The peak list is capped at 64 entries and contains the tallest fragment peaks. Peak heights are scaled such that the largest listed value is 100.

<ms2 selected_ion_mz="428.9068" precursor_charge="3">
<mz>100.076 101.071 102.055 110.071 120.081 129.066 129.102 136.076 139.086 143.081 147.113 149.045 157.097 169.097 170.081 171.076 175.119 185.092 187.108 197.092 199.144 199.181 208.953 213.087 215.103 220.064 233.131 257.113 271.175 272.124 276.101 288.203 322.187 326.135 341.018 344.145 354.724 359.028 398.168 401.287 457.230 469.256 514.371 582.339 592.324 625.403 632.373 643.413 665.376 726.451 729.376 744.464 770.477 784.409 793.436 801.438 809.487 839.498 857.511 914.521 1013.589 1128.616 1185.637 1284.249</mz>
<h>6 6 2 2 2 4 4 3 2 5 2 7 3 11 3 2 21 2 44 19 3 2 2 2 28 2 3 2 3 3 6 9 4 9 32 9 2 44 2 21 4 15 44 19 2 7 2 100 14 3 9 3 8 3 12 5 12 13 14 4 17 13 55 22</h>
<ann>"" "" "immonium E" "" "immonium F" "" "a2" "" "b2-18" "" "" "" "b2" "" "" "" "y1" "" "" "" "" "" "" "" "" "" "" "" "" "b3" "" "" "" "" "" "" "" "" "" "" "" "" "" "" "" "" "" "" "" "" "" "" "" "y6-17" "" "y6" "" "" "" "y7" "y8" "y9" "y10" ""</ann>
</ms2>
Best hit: VGDVIPRPFER
Reliability: near certain, 98%
Close rivals: none
Mods: none
Chemical formula: C58H93N17O16
Theoretical neutral mass: 1283.6986 Da
Matched intensity: 18%
Cleavages seen: 6 of 10
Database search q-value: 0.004
Neutral mass: 1283.699 Da
Residues the ladder does not order: P6-E10

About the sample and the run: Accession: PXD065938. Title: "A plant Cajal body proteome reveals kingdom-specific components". Organism: Nicotiana benthamiana. Sample details: material: leaf nuclear fractions and isolated Cajal bodies; extract: fluorescence-activated sorted nuclei and particles, crosslink reversed; method: label-free, Orbitrap Exploris 480, top20 HCD; pooled peak list. Protein digestion was performed with trypsin. Charge deconvolution was applied to those fragments whose charge was readable.